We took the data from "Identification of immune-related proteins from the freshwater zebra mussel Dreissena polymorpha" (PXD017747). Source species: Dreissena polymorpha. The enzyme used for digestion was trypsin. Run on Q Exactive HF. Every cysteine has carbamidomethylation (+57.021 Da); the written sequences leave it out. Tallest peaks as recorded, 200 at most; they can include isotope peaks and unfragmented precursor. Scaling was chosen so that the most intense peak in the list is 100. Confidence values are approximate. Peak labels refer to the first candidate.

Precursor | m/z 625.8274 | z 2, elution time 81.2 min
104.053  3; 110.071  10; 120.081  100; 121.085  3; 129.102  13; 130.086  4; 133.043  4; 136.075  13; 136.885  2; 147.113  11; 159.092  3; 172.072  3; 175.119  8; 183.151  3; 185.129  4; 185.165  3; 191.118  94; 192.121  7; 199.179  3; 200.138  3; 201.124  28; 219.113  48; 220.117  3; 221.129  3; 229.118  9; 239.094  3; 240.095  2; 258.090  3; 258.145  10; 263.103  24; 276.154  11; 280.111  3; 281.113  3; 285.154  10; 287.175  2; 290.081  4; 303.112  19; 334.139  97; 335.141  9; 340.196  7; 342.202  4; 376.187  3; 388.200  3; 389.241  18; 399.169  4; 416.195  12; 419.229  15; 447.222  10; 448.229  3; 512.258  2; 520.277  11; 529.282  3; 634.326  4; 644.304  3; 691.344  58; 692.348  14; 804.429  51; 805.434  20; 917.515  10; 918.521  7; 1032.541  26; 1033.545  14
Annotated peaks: 147.11 y1, 276.15 y2, 389.24 y3, 520.28 y4, 634.33 y5, 691.34 y6, 804.43 y7, 917.52 y8, 1032.54 y9, 219.11 b2, 334.14 b3, 447.22 b4, 129.10 y1-18, 130.09 y1-17, 258.15 y2-18, 191.12 a2, 419.23 a4, 172.07 int(GN), 201.12 int(DI-28), 229.12 int(DI), 263.10 int(FD), 285.15 int(LGN), 303.11 int(GNM), 342.20 int(DIL), 376.19 int(FDI), 416.20 int(LGNM), 104.05 Imm-M, 120.08 Imm-F, 121.09 Imm-F M+1, 192.12 a2 M+1, 220.12 b2 M+1, 335.14 b3 M+1, 448.23 b4 M+1, 692.35 y6 M+1, 805.43 y7 M+1, 918.52 y8 M+1, 1033.55 y9 M+1
Top hit: AFDILGNMLEK
Estimated confidence: 0.99
Molecular formula: C56H91N13O17S | Calculated monoisotopic mass: 1249.6377 Da | Error: +2.1 ppm | Share of listed intensity explained: 89% | Bond coverage: 9 of 10 | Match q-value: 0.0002 | Residues whose order the peaks leave open: A1-F2